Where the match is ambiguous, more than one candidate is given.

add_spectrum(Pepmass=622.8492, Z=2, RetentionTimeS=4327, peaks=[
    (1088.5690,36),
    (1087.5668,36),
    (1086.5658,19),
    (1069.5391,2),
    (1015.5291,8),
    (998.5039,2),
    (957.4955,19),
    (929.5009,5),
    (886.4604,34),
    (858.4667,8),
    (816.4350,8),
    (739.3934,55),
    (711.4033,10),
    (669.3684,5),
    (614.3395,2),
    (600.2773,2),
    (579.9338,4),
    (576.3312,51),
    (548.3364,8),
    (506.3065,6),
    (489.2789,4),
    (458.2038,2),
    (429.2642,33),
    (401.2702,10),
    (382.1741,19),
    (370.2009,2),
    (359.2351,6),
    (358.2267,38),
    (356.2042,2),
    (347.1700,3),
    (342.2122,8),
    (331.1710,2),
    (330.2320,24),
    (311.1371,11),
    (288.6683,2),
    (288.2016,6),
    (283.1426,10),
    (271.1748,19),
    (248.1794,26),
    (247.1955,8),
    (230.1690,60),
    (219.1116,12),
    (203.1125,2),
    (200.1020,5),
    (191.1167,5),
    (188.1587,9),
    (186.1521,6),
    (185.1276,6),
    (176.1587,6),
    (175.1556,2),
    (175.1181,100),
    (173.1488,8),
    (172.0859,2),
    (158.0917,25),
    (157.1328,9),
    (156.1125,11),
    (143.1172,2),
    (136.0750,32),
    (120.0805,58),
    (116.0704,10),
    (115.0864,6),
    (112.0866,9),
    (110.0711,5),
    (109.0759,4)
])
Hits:
- [TMT6plex]-QAFYFALR: very high
Mods: a TMT 6/10/11-plex tag on the N-terminus
Chemical formula: C58[13C]4H90N13[15N]O13
Precursor error: -6.3 ppm
Matched intensity: 75%
Cleavages seen: 7 of 7
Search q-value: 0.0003
Source protein: Structural maintenance of chromosomes protein 4 (Smc4, Q8CG47)
Observed mass: 1243.684 Da
Order not shown by the fragments: none
Ions assigned:
ion	m/z
imm. R-NH3	112.0866
imm. F	120.0805
imm. Y	136.0750
AL-CO internal	157.1328
y1-NH3	158.0917
y1	175.1181
AL internal	185.1276
AF-CO internal	191.1167
AF internal	219.1116
intact tag	230.1690
y2-NH3	271.1748
FY-CO internal	283.1426
y2	288.2016
FY internal	311.1371
a1	330.2320
y3-NH3	342.2122
b1	358.2267
y3	359.2351
AFY internal	382.1741
a2	401.2702
b2	429.2642
FYF internal	458.2038
y4-NH3	489.2789
y4	506.3065
a3	548.3364
b3	576.3312
prec-NH3++	614.3395
y5	669.3684
a4	711.4033
b4	739.3934
y6	816.4350
a5	858.4667
b5	886.4604
a6	929.5009
b6	957.4955

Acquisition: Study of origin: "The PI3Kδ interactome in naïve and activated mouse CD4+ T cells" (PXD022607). Sample: Mus musculus. Conditions of this sample: material: CD4+ T cell blasts; extract: streptavidin affinity purification; mixed: p110δ-AviTag vs control pull-down, unstimulated vs TCR-stimulated. Enzyme used for proteolysis: trypsin. Instrument = Q Exactive Plus; fragmentation = HCD.